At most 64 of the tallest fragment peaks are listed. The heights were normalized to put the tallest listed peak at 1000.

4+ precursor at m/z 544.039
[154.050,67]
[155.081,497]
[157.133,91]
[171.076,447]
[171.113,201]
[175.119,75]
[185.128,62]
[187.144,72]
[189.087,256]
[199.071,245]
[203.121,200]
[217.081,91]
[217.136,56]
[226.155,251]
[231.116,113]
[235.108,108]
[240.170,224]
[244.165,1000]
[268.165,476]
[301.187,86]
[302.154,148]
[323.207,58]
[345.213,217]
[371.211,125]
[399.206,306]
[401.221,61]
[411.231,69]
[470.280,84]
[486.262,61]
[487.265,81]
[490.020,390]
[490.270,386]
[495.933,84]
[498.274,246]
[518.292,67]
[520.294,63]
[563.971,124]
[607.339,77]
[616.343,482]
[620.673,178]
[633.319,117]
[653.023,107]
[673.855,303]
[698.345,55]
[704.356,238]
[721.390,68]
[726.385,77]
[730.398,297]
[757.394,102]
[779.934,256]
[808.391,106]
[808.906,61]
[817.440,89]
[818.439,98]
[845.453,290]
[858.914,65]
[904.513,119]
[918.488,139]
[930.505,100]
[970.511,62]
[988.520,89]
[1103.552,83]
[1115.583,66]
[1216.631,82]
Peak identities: 155.081: int. PG | 189.087: a2 | 199.071: b2-H2O | 203.121: int. MV-CO | 217.081: b2 | 226.155: y2-H2O | 231.116: int. MV | 244.165: y2 | 268.165: int. PGI | 302.154: int. GIM | 345.213: y3 | 399.206: int. PGIM | 401.221: int. GIMV | 411.231: y11+++ | 487.265: y13+++ | 490.020: y18++++ | 490.270: y18++++ isotope | 498.274: int. PGIMV | 520.294: y14+++ | 563.971: y15+++ | 607.339: y5 | 616.343: y11++ | 620.673: y17+++ | 653.023: y18+++ | 673.855: y12++ | 704.356: y7-NH3 | 721.390: y7 | 730.398: y13++ | 779.934: y14++ | 818.439: y8 | 845.453: y15++ | 930.505: y17++ | 970.511: y18-NH3++
Rank 1: ESPGIMVIDKREPGGYVTPK, probability 0.99
PTMs: none
Elemental formula: C96H157N25O30S
Monoisotopic mass: 2172.1249 Da
Explained intensity: 71%
Backbone bonds with an ion: 12 of 19
Protein match: Aspartate-semialdehyde dehydrogenase (asd, Q5LM52)
Location: 266-285
Measured neutral mass: 2172.127 Da
Order not fixed by the main ion series: E1-S2, G4-I5, K10-E12, Y16-V17, P19-K20
Looks chimeric with: VATLADLETR, charge 2, m/z 544.80; its peaks: 171.113: b2 | 175.119: y1 | 518.292: y4 | 633.319: y5 | 817.440: y7 | 918.488: y8

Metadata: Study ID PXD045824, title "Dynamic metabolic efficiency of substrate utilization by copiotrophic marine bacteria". The study's record names Alteromonas macleodii and Ruegeria pomeroyi DSS-3. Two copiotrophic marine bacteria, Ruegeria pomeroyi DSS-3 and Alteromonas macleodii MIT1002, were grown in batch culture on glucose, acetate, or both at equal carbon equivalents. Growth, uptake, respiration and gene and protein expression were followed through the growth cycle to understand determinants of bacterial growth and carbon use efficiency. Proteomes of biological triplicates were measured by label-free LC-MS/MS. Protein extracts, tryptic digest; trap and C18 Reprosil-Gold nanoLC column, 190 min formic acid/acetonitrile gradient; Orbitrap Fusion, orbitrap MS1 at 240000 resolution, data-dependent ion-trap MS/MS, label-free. Enzyme used for proteolysis: trypsin. Instrument: Orbitrap Fusion.